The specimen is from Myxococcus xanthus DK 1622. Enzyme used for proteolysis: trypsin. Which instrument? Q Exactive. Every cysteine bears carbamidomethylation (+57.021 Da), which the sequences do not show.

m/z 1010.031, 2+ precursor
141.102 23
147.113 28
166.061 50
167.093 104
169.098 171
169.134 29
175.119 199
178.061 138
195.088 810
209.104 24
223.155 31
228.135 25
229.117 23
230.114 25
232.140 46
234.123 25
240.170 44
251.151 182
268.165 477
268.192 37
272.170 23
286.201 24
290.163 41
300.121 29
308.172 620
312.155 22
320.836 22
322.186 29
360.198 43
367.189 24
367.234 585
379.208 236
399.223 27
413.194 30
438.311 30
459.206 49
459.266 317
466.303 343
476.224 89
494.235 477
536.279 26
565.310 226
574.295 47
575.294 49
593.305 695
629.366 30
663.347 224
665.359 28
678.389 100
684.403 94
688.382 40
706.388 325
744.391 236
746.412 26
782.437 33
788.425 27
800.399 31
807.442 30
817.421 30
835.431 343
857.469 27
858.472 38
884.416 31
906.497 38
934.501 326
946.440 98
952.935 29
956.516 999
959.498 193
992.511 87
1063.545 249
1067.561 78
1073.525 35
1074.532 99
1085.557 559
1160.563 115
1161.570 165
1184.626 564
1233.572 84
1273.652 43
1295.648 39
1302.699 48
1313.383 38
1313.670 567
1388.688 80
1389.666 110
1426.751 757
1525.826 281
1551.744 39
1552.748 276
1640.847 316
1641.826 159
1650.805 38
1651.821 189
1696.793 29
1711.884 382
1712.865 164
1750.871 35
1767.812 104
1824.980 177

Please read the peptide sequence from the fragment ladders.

Precursor: m/z 1010.031; charge: 2+; neutral mass: 2018.047 Da.

Starting from water plus a proton (19.018), the y series reads from the C-terminus:
y1 175.119: +156.101 = R
y2 232.140: +57.021 = G
y3 360.198: +128.058 = Q
y4 459.266: +99.068 = V
y5 574.295: +115.029 = D
y7 788.425: +214.130 = a gap consistent with L/I + T
y9 956.516: +168.091 = a gap consistent with A + P
y10 1085.557: +129.041 = E
y11 1184.626: +99.069 = V
y12 1313.670: +129.044 = E
y13 1426.751: +113.081 = L/I
y14 1525.826: +99.075 = V
y15 1640.847: +115.021 = D
y16 1711.884: +71.037 = A
y17 1824.980: +113.096 = L/I
Whole peptide (MH+) minus the last y ion: 194.07 = a gap consistent with G + H

b fragments, read from the N-terminus, starting with one proton (1.007):
b2 195.088: +194.081 = a gap consistent with G + H
b3 308.172: +113.084 = L/I
b4 379.208: +71.036 = A
b5 494.235: +115.027 = D
b6 593.305: +99.070 = V
b7 706.388: +113.083 = L/I
b8 835.431: +129.043 = E
b9 934.501: +99.070 = V
b10 1063.545: +129.044 = E

So far the sequence reads (194.081 Da)LADVLEVE(168.091 Da)(214.130 Da)DVQGR, with masses in place of the unread parts. Leu and Ile weigh the same, so both are written L.

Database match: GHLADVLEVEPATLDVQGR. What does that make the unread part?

194.081 Da is GH, whose residues add up to 194.080.
168.091 Da is PA, whose residues add up to 168.090.
214.130 Da is TL, whose residues add up to 214.132.
Whole peptide: calculated 2018.043 Da, measured 2018.047.

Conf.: 0.99
Assigned peaks:
* 141.102 = internal-PA-CO
* 167.093 = a2
* 169.098 = internal-PA
* 175.119 = y1
* 195.088 = b2
* 223.155 = internal-HL-CO
* 228.135 = internal-VQ
* 229.117 = internal-EV
* 232.140 = y2
* 251.151 = internal-HL
* 290.163 = b3-H2O
* 308.172 = b3
* 322.186 = internal-HLA
* 360.198 = y3
* 379.208 = b4
* 399.223 = internal-LADV
* 459.266 = y4
* 476.224 = b5-H2O
* 494.235 = b5
* 565.310 = a6
* 574.295 = y5
* 575.294 = b6-H2O
* 593.305 = b6
* 678.389 = a7
* 688.382 = b7-H2O
* 706.388 = b7
* 788.425 = y7
* 817.421 = b8-H2O
* 835.431 = b8
* 934.501 = b9
* 956.516 = y9
* 1063.545 = b10
* 1085.557 = y10
* 1184.626 = y11
* 1295.648 = y12-H2O
* 1313.670 = y12
* 1426.751 = y13
* 1525.826 = y14
* 1640.847 = y15
* 1711.884 = y16
* 1824.980 = y17